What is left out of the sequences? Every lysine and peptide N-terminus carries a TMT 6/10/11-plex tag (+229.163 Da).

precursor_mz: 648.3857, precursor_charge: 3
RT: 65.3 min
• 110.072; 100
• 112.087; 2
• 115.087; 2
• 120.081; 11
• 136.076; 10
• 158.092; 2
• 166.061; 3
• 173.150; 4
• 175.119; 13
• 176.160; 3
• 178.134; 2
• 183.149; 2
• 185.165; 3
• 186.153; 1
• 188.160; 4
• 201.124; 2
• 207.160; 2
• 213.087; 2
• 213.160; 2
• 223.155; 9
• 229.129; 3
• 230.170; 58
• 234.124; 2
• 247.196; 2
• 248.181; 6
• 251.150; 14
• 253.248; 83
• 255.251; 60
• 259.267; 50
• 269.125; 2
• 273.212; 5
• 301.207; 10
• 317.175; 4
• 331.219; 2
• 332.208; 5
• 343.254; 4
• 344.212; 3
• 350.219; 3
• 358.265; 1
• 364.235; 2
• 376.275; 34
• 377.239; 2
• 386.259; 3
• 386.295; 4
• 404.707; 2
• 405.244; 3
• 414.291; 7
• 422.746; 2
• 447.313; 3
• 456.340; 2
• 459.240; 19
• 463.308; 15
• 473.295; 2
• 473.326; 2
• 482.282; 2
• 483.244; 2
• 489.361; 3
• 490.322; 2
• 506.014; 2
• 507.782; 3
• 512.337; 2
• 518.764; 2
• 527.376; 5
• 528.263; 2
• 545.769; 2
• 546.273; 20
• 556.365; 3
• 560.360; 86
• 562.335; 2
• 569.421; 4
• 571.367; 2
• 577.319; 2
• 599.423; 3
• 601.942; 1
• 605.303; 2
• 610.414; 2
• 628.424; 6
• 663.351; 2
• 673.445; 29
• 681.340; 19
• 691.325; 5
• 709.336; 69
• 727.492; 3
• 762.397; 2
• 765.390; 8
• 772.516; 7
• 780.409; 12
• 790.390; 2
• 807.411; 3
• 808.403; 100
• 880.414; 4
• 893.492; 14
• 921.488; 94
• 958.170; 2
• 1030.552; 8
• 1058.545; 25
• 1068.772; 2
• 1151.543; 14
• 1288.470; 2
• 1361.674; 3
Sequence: NDSYVLHLVLPSK
Estimated confidence: firm
PTMs: only the fixed ones
Molecular formula: C84[13C]8H149N19[15N]2O24
Precursor mass error: +3.0 ppm
Bond coverage: 12 of 12
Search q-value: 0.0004
Protein: 26S proteasome regulatory subunit 8 A (KIW84_072483, A0A9D4ZXA7)
Species: Pisum sativum
Observed mass: 1942.135 Da
Marked peaks: 110.072 immonium H, 136.076 immonium Y, 185.165 internal VL-CO, 213.160 internal VL, 223.155 y2-H2O++, 230.170 tag ion, 251.150 internal LH, 344.212 b1, 350.219 internal VLH, 358.265 y1-H2O, 364.235 internal LHL, 376.275 y1, 459.240 b2, 463.308 y2, 528.263 b3-H2O, 546.273 b3, 560.360 y3, 577.319 b8-H2O++, 673.445 y4, 681.340 a4, 691.325 b4-H2O, 709.336 b4, 772.516 y5, 780.409 a5, 790.390 b5-H2O, 808.403 b5, 893.492 a6, 921.488 b6, 1030.552 a7, 1058.545 b7

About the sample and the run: This one is from Lathyrus oleraceus subsp. oleraceus. Sample details: material: seed protein isolate. Proteolysis was carried out with trypsin. The data come from Q Exactive.